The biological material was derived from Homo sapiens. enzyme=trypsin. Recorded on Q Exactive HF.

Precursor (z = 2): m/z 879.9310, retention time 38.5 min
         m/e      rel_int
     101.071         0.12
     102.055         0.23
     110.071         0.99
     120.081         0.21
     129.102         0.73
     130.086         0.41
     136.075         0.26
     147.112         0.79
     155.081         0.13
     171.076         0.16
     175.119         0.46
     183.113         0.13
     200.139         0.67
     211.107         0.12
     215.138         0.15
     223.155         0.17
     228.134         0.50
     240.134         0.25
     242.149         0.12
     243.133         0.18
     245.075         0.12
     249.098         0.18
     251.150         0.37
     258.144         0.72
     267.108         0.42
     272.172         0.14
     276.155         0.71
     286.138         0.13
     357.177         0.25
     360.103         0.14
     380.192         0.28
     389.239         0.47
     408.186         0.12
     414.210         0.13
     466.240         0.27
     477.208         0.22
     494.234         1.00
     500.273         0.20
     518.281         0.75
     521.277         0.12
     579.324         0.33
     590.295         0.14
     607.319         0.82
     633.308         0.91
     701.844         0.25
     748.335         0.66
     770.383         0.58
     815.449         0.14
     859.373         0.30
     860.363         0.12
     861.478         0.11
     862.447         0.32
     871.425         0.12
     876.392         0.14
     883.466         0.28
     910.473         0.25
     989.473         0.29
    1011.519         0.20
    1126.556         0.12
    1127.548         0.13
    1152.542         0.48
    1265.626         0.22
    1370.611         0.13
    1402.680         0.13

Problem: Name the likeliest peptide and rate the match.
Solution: NLEHLYLQN[Deamidated]N[Deamidated]EIEK
Estimated confidence: 99%

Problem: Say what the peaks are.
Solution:
- Imm-Q, 101.071
- Imm-E, 102.055
- Imm-H, 110.071
- y1-H2O, 129.102
- y1-NH3, 130.086
- Imm-Y, 136.075
- y1, 147.112
- a2, 200.139
- b2-NH3, 211.107
- int. LE-CO, 215.138
- int. HL-CO, 223.155
- b2, 228.134
- int. LQ, 242.149
- int. LE, 243.133
- int. N[Deamidated]E, 245.075
- int. EH-H2O, 249.098
- int. HL, 251.150
- y2-H2O, 258.144
- int. EH, 267.108
- y2, 276.155
- b3, 357.177
- int. N[Deamidated]N[Deamidated]E, 360.103
- int. LEH, 380.192
- y3, 389.239
- int. HLY, 414.210
- a4, 466.240
- b4-NH3, 477.208
- b4, 494.234
- y4-H2O, 500.273
- y4, 518.281
- a5, 579.324
- b5-NH3, 590.295
- b5, 607.319
- y5, 633.308
- y11++, 701.844
- y6, 748.335
- b6, 770.383
- y7-NH3, 859.373
- y7, 876.392
- b7, 883.466
- y8, 989.473
- b8, 1011.519
- b9, 1126.556
- y9, 1152.542
- y10, 1265.626
- b11, 1370.611
- y11, 1402.680

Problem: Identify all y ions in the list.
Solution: y1, y2, y3, y4, y5, y6, y7, y8, y9, y10 and y11.

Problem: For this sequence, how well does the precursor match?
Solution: Since the calculated m/z is 879.9309, the error works out to +0.1 ppm.

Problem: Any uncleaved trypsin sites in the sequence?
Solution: None present.